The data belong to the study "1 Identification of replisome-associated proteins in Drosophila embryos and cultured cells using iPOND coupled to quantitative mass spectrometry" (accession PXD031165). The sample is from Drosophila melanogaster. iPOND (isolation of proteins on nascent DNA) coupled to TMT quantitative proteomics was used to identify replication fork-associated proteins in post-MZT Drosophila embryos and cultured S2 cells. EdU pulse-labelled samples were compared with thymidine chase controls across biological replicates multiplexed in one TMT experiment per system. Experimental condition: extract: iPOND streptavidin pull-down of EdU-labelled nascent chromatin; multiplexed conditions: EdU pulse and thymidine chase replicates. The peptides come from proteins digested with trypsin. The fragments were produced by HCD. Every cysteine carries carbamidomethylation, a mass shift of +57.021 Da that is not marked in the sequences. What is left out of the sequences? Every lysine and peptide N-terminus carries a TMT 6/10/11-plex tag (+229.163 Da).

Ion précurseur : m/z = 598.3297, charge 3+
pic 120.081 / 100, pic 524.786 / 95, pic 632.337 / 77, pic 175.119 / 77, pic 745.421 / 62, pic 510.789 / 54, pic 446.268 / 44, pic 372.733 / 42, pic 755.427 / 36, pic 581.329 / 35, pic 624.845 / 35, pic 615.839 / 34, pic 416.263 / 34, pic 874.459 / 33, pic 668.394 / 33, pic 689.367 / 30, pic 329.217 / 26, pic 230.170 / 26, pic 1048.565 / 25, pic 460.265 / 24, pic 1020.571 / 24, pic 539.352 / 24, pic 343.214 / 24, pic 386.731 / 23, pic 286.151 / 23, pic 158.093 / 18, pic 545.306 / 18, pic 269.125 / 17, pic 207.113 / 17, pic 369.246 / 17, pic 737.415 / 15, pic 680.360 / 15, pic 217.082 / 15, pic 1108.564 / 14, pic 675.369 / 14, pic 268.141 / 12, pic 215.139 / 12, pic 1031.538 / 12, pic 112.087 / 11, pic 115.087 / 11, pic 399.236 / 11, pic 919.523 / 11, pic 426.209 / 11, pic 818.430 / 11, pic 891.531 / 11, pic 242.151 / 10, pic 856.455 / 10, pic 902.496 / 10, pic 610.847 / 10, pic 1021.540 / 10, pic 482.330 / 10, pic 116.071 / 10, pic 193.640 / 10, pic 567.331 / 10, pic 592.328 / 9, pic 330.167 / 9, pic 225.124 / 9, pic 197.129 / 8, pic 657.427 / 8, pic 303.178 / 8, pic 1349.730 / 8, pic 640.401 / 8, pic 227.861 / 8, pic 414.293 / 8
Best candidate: RLGESFELSELQR
Est. probability: 0.99
Precursor error: -0.5 ppm
Matched intensity: 74%
Bonds covered: 10 of 12
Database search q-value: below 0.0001
From protein: Large ribosomal subunit protein mL44 (mRpL44, Q7K141)
Organism: Drosophila melanogaster
Neutral mass: 1791.967 Da
Marked peaks: immonium F at 120.081; b7^2 at 524.786; y5 at 632.337; y1 at 175.119; y6 at 745.421; b5-NH3 at 755.427; b8^2 at 581.329; b9^2 at 624.845; b9-H2O^2 at 615.839; y3 at 416.263; y7 at 874.459; b4-NH3 at 668.394; b10^2 at 689.367; tag ion at 230.170; b7 at 1048.565; b6^2 at 460.265; a7 at 1020.571; b3-NH3 at 539.352; b4^2 at 343.214; b5^2 at 386.731; y2-NH3 at 286.151; y1-NH3 at 158.093; y4 at 545.306; b10-H2O^2 at 680.360; internal ES at 217.082; y9 at 1108.564; b7-NH3 at 1031.538; immonium R-NH3 at 112.087; y3-NH3 at 399.236; b6 at 919.523; a6 at 891.531; internal LQ at 242.151; y7-H2O at 856.455; b6-NH3 at 902.496; y8 at 1021.540; b2-NH3 at 482.330; b1^2 at 193.640; precursor-H2O^3 at 592.328; internal ELS at 330.167; y2 at 303.178